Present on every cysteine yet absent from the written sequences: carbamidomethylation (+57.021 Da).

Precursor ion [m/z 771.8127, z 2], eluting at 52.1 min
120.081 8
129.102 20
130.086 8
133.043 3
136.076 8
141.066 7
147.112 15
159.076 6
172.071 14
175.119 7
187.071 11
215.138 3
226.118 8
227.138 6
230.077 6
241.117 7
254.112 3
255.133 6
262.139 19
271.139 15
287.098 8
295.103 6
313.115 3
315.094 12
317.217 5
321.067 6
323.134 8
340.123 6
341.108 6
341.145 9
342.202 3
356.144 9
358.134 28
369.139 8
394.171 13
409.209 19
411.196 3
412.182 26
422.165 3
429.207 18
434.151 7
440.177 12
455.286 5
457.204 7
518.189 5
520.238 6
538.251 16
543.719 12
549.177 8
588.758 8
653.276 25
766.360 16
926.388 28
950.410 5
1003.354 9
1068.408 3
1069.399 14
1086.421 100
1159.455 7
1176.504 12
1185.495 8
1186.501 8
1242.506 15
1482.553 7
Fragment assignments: y1 +K = 147.112; y2 +D = 262.139; y3 +F = 409.209; y4 +E = 538.251; y5 +D = 653.276; y6 +I = 766.360; y7 +C = 926.388; y8 +C = 1086.421; y8++ = 543.719; y9 +V = 1185.495; y10 +G = 1242.506; b2 +AD = 187.071; b4 +NG = 358.134; b5 +V = 457.204; y1-H2O = 129.102; y1-NH3 = 130.086; y4-H2O = 520.238; y8-H2O = 1068.408; y8-NH3 = 1069.399; b4-H2O = 340.123; b4-NH3 = 341.108; b5-NH3 = 440.177; a2 = 159.076; a5 = 429.207; internal NG = 172.071; internal DN = 230.077; internal NGV = 271.139; internal DNG = 287.098; internal CC = 321.067; internal CCI = 434.151; internal CIDE = 518.189; internal CCID = 549.177; imm(F) = 120.081; imm(C(cam)) = 133.043; y9 isotope = 1186.501
Putative IDs:
1. ADNGVCCIDEFDK (confident, 99%)
PTMs: only the fixed ones; Chemical formula: C62H95N17O25S2; Theoretical neutral mass: 1541.6126 Da; Intensity explained: 70%; Stretches of unproven order: A1-D2

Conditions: The sample was sourced from Homo sapiens. Sample conditions: strain: K562; treatment: none (nuclear proteome); extract: nuclear extract, FASP digest; method: label-free, SAX fractionation; fraction: SAX pH 3. MS2 fragmentation method: HCD.